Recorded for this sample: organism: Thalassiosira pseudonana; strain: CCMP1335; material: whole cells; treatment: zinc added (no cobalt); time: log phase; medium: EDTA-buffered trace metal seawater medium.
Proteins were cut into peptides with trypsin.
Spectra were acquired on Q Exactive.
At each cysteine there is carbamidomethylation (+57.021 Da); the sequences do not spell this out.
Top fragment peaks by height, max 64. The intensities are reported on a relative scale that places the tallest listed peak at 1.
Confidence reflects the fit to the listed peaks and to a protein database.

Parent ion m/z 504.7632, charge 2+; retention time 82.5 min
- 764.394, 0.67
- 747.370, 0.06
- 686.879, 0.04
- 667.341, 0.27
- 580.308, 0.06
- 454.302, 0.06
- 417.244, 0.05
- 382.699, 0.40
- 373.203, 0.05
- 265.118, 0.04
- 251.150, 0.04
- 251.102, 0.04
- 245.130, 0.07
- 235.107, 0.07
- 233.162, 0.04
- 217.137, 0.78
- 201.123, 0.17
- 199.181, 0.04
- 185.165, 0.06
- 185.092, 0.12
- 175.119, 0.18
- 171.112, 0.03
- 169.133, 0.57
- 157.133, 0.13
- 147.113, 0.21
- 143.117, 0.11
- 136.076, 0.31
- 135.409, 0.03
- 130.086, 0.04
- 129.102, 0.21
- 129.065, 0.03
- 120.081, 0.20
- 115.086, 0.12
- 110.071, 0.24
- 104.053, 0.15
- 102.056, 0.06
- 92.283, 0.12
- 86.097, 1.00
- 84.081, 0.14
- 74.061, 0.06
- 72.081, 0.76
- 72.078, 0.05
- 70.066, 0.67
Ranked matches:
1. IMPSYIER - 0.99
PTMs: none | Chemical formula: C45H73N11O13S | Calculated mass: 1007.5110 Da | Mass error: +0.8 ppm | Cleavages seen: 5 of 7 | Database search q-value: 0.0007 | Order not shown by the fragments: I1-M2, I6-E7
Matched peaks:
86.10	Imm-L/I
217.14	a(2)
70.07	Imm-P
764.39	y(6)
382.70	y(6)++
136.08	Imm-Y
667.34	y(5)
175.12	y(1)
104.05	Imm-M
185.09	int(PS)
245.13	b(2)
102.06	Imm-E
580.31	y(4)
747.37	y(6)-NH3
417.24	y(3)
251.10	int(SY)